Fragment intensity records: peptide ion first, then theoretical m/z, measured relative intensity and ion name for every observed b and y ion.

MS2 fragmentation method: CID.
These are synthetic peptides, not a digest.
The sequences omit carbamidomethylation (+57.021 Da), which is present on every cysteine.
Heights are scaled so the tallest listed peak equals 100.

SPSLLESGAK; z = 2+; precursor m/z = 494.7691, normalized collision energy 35
147.113 : 3 <y1>
185.092 : 30 <b2>
218.150 : 1 <y2>
246.127 : 1 <y5^2+>
272.124 : 8 <b3>
275.171 : 7 <y3>
302.669 : 3 <y6^2+>
359.211 : 2 <y7^2+>
362.203 : 25 <y4>
385.208 : 17 <b4>
402.727 : 17 <y8^2+>
451.253 : 42 <y9^2+>
604.330 : 100 <y6>
627.335 : 27 <b6>
714.367 : 3 <b7>
717.414 : 22 <y7>
771.388 : 2 <b8>
804.446 : 66 <y8>
842.425 : 6 <b9>
901.499 : 2 <y9>

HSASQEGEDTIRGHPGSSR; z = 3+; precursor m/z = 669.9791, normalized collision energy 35
225.098 : 6 <b2>
262.151 : 1 <y2>
296.135 : 1 <b3>
320.662 : 1 <y6^2+>
349.183 : 11 <y3>
383.167 : 1 <b4>
406.204 : 2 <y4>
427.223 : 3 <y8^2+>
483.765 : 3 <y9^2+>
503.257 : 26 <y5>
511.226 : 2 <b5>
521.707 : 4 <b10^2+>
534.289 : 26 <y10^2+>
591.802 : 10 <y11^2+>
640.316 : 16 <y6>
656.324 : 100 <y12^2+>
684.834 : 10 <y13^2+>
697.338 : 17 <y7>
749.356 : 7 <y14^2+>
753.340 : 8 <b14^2+>
813.385 : 3 <y15^2+>
826.333 : 2 <b8>
856.901 : 18 <y16^2+>
873.893 : 4 <b17^2+>
892.420 : 52 <y17^2+>
917.409 : 2 <b18^2+>
935.936 : 47 <y18^2+>
941.360 : 20 <b9>
966.523 : 6 <y9>
1042.407 : 4 <b10>
1155.491 : 1 <b11>

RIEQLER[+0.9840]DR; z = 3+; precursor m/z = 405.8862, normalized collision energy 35
175.119 : 7 <y1>
224.119 : 5 <y3^2+>
264.150 : 18 <b4^2+>
270.192 : 6 <b2>
288.640 : 19 <y4^2+>
290.146 : 19 <y2>
320.692 : 56 <b5^2+>
345.182 : 25 <y5^2+>
385.214 : 98 <b6^2+>
399.235 : 34 <b3>
447.231 : 65 <y3>
463.756 : 5 <b7^2+>
473.733 : 2 <y7^2+>
521.270 : 9 <b8^2+>
527.294 : 100 <b4>
530.275 : 4 <y8^2+>
576.274 : 69 <y4>
640.378 : 32 <b5>
689.358 : 10 <y5>
769.420 : 4 <b6>

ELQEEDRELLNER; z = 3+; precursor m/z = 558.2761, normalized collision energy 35
175.119 : 1 <y1>
243.134 : 4 <b2>
266.148 : 7 <y4^2+>
304.162 : 4 <y2>
322.690 : 7 <y5^2+>
371.193 : 2 <b3>
387.211 : 3 <y6^2+>
418.204 : 62 <y3>
450.707 : 2 <b7^2+>
465.262 : 12 <y7^2+>
500.235 : 4 <b4>
515.228 : 7 <b8^2+>
522.775 : 41 <y8^2+>
531.289 : 100 <y4>
571.770 : 6 <b9^2+>
587.297 : 50 <y9^2+>
628.312 : 5 <b10^2+>
629.278 : 1 <b5>
644.373 : 17 <y5>
651.818 : 79 <y10^2+>
685.333 : 2 <b11^2+>
715.847 : 46 <y11^2+>
749.855 : 1 <b12^2+>
772.389 : 4 <y12^2+>
773.415 : 5 <y6>
1029.448 : 2 <b8>

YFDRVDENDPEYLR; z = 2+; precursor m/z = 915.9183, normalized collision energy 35
451.266 : 6 <y3>
582.267 : 1 <b4>
677.362 : 96 <y5>
703.339 : 6 <y11^2+>
796.362 : 14 <b6>
906.432 : 2 <y7>
925.405 : 2 <b7>
1035.474 : 9 <y8>
1039.448 : 1 <b8>
1150.501 : 2 <y9>
1154.475 : 100 <b9>
1249.570 : 2 <y10>
1380.570 : 3 <b11>
1656.718 : 2 <b13>

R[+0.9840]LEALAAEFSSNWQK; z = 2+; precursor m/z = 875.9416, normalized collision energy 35
275.171 : 12 <y2>
363.711 : 2 <b7^2+>
400.219 : 6 <b3>
461.251 : 29 <y3>
471.256 : 9 <b4>
501.766 : 6 <b9^2+>
513.238 : 7 <y8^2+>
545.282 : 6 <b10^2+>
548.757 : 2 <y9^2+>
575.294 : 35 <y4>
584.340 : 20 <b5>
645.820 : 5 <b12^2+>
655.377 : 17 <b6>
662.326 : 52 <y5>
726.414 : 14 <b7>
738.859 : 3 <b13^2+>
740.857 : 35 <y13^2+>
749.358 : 77 <y6>
797.399 : 13 <y14^2+>
802.889 : 21 <b14^2+>
855.457 : 54 <b8>
896.426 : 78 <y7>
1002.525 : 27 <b9>
1025.469 : 54 <y8>
1089.557 : 21 <b10>
1096.506 : 100 <y9>
1167.543 : 97 <y10>
1176.589 : 12 <b11>
1280.627 : 24 <y11>
1290.632 : 29 <b12>
1351.664 : 23 <y12>
1476.712 : 18 <b13>
1480.707 : 22 <y13>
1593.791 : 5 <y14>
1604.770 : 16 <b14>

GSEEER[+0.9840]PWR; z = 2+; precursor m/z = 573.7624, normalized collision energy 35
175.119 : 5 <y1>
274.103 : 1 <b3>
361.198 : 3 <y2>
403.146 : 6 <b4>
458.251 : 100 <y3>
501.736 : 10 <y7^2+>
532.189 : 23 <b5>
545.252 : 2 <y8^2+>
615.336 : 20 <y4>
689.274 : 35 <b6>
744.379 : 15 <y5>
786.326 : 1 <b7>
873.421 : 11 <y6>
972.406 : 13 <b8>

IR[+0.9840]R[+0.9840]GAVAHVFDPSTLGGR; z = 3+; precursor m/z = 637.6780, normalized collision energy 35
271.176 : 14 <b2>
289.162 : 3 <y3>
344.193 : 11 <y7^2+>
401.706 : 4 <y8^2+>
402.246 : 6 <y4>
428.262 : 4 <b3>
432.246 : 11 <b8^2+>
475.241 : 1 <y9^2+>
481.780 : 10 <b9^2+>
485.283 : 1 <b4>
503.294 : 6 <y5>
524.775 : 2 <y10^2+>
555.314 : 7 <b10^2+>
556.320 : 5 <b5>
590.326 : 6 <y6>
593.304 : 12 <y11^2+>
612.828 : 47 <b11^2+>
628.823 : 27 <y12^2+>
655.389 : 4 <b6>
678.357 : 10 <y13^2+>
687.378 : 72 <y7>
704.870 : 2 <b13^2+>
713.875 : 5 <y14^2+>
726.426 : 4 <b7>
742.386 : 93 <y15^2+>
755.394 : 1 <b14^2+>
802.405 : 13 <y8>
811.936 : 19 <b15^2+>
820.929 : 100 <y16^2+>
840.447 : 1 <b16^2+>
863.485 : 2 <b8>
868.958 : 2 <b17^2+>
899.471 : 4 <y17^2+>
949.474 : 19 <y9>
1048.542 : 7 <y10>

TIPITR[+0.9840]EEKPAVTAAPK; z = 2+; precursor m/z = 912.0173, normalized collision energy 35
312.192 : 2 <b3>
315.203 : 1 <y3>
425.276 : 1 <b4>
487.287 : 3 <y5>
526.324 : 1 <b5>
683.409 : 2 <b6>
699.883 : 6 <y13^2+>
754.446 : 18 <y8>
804.951 : 100 <y15^2+>
812.451 : 2 <b7>
838.965 : 2 <b16^2+>
861.493 : 1 <y16^2+>
882.541 : 11 <y9>
941.494 : 1 <b8>
1011.583 : 8 <y10>
1069.589 : 1 <b9>
1140.626 : 39 <y11>
1297.711 : 2 <y12>
1336.747 : 1 <b12>
1398.759 : 2 <y13>
1508.832 : 1 <b14>
1579.869 : 7 <b15>
1608.896 : 1 <y15>

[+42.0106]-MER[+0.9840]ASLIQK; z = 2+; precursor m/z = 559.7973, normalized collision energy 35
275.171 : 30 <y2>
303.101 : 15 <b2>
388.255 : 50 <y3>
408.751 : 11 <y7^2+>
460.186 : 19 <b3>
473.272 : 100 <y8^2+>
501.340 : 39 <y4>
531.223 : 68 <b4>
588.372 : 96 <y5>
618.255 : 18 <b5>
659.409 : 74 <y6>
731.339 : 18 <b6>
816.494 : 15 <y7>
844.423 : 83 <b7>
945.536 : 5 <y8>
972.482 : 25 <b8>